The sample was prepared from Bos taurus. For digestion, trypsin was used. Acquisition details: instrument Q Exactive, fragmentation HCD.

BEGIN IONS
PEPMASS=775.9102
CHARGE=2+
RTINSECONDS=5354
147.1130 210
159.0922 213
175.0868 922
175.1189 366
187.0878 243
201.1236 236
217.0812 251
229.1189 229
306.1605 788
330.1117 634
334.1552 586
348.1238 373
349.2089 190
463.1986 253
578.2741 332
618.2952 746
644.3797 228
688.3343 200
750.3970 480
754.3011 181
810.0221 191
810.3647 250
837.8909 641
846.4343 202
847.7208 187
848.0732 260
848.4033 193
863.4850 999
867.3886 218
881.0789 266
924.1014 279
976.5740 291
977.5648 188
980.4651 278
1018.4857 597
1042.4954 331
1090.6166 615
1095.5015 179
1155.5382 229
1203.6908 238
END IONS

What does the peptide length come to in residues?
14 amino acid residues.

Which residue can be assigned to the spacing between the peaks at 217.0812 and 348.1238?
Taking the difference yields 131.0426, in agreement with methionine (M), residue mass 131.0405.

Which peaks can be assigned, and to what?
y1 (147.1130), y3 (349.2089), y7 (750.3970), y8 (863.4850), y9 (976.5740), y10 (1090.6166), y11 (1203.6908), b2 (217.0812), b3 (348.1238), b6 (688.3343), b3-18 (330.1117)

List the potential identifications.
DTMLNIINSSITTK [0.99]

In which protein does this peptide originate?
T-complex protein 1 subunit gamma (CCT3, Q3T0K2), residues 150 to 163.

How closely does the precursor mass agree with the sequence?
m/z calculated: 775.9084. Resulting error: +2.4 ppm.